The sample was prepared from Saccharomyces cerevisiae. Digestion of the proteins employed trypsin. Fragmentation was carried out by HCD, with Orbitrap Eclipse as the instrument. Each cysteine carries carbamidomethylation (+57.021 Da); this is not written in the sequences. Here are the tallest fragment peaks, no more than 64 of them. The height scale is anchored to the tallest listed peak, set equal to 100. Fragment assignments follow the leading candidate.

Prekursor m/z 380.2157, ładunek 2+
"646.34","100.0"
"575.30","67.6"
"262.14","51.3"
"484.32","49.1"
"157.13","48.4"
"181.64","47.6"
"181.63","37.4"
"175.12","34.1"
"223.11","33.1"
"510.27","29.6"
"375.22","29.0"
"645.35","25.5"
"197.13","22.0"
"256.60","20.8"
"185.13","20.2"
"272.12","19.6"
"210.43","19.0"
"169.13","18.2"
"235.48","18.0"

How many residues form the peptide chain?
Its length is 7 residues.

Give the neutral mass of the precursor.
A neutral mass of 758.417 Da follows from (m/z − 1.00728) × 2.

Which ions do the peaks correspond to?
262.14	y(2)
375.22	y(3)
575.30	y(5)
646.34	y(6)
185.13	b(2)
157.13	a(2)
272.12	internal-AAE

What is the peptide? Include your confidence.
LAAEIDK [95%]